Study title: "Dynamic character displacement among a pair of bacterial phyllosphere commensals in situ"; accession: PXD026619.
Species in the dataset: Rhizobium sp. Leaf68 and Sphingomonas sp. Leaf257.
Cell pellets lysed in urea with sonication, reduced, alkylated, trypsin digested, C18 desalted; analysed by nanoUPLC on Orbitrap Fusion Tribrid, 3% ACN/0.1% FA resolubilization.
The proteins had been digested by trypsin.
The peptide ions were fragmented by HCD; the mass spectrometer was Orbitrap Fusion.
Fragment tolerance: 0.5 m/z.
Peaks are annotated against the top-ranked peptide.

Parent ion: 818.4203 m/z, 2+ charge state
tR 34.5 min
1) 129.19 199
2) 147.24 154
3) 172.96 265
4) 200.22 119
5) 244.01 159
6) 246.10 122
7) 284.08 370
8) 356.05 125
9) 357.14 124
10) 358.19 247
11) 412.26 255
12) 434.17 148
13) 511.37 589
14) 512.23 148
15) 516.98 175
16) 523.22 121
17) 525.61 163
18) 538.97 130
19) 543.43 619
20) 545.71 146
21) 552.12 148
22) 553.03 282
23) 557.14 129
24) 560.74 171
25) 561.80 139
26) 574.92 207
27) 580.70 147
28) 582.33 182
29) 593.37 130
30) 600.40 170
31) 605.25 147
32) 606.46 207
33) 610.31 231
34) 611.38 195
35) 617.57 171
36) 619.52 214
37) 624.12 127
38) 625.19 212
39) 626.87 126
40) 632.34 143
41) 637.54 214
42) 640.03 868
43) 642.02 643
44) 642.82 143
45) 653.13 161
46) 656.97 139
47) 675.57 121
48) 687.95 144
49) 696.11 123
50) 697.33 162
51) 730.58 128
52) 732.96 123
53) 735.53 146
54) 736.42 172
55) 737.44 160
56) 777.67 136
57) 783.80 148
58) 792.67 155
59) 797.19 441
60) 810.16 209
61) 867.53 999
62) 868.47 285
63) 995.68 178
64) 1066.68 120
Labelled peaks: 129.19 y1-H2O; 147.24 y1; 172.96 b1; 244.01 b2; 246.10 y2; 358.19 b3; 543.43 y5; 552.12 b5-H2O; 624.12 b6-NH3; 640.03 y13++; 867.53 y9; 868.47 y9 isotope; 995.68 y10; 1066.68 y11
Candidate peptides:
- [+43.0058]-EANPDAKPGAVPEAVK (confidence 85%)
Mass error: -0.2 ppm; Backbone bonds with an ion: 9 of 15; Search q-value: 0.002; Observed mass: 1634.826 Da; Order taken from the database: P4-D5, P8-V11, P12-A14